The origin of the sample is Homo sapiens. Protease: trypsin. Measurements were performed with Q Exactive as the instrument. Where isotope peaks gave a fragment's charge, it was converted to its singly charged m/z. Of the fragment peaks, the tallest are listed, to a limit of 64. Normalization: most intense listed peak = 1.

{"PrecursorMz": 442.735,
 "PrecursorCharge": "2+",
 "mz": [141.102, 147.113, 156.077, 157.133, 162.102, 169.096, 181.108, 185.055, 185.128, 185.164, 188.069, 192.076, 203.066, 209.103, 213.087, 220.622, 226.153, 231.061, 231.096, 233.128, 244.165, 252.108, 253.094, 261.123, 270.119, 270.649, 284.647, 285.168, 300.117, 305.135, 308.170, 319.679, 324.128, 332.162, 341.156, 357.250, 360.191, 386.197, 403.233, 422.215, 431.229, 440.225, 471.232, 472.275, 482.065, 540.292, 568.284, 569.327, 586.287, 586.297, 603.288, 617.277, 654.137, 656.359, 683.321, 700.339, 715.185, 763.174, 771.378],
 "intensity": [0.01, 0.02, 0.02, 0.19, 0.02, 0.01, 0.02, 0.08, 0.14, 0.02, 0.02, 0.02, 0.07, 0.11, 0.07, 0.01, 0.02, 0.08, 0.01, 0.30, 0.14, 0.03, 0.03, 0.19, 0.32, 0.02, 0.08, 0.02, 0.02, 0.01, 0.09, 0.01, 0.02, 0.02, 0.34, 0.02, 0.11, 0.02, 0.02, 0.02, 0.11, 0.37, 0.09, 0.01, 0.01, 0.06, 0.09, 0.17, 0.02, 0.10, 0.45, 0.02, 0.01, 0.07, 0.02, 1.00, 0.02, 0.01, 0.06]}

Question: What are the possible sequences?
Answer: IAPYVAHN 99%

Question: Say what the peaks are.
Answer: 141.10 int(AP-28), 157.13 a(2), 169.10 int(AP), 181.11 int(AH-28), 185.13 b(2), 209.10 int(AH), 233.13 int(PY-28), 252.11 y(2)-18, 253.09 y(2)-17, 261.12 int(PY), 270.12 y(2), 308.17 int(VAH), 324.13 y(3)-17, 332.16 int(APY), 341.16 y(3), 360.19 int(PYV), 386.20 y(7)^2, 422.22 y(4)-18, 431.23 int(APYV), 440.23 y(4), 471.23 int(YVAH), 568.28 int(PYVAH), 603.29 y(5), 700.34 y(6), 771.38 y(7)

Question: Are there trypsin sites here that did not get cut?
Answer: No missed sites.

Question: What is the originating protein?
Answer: Pyruvate carboxylase, mitochondrial (PC, P11498), residues 590 to 597.